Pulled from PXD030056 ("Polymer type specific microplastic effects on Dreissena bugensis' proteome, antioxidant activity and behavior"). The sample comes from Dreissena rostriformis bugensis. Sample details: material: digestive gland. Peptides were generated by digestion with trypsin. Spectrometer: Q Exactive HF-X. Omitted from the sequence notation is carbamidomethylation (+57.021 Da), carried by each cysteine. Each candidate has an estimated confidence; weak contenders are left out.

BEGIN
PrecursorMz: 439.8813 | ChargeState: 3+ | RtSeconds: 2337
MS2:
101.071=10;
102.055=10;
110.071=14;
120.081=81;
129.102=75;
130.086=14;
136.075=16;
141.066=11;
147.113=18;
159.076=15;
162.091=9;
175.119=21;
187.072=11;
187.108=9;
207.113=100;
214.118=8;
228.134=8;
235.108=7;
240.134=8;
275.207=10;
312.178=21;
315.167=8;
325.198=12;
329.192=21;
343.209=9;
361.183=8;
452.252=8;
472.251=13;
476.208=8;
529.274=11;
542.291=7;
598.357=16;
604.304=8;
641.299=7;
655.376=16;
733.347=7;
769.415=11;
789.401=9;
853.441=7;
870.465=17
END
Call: DAGIKEAEAEER
Certainty: weak
Close rivals: n/a
Fragment ions: {"175.119": "y1 +R", "187.072": "b2 +DA", "159.076": "a2", "102.055": "E immonium"}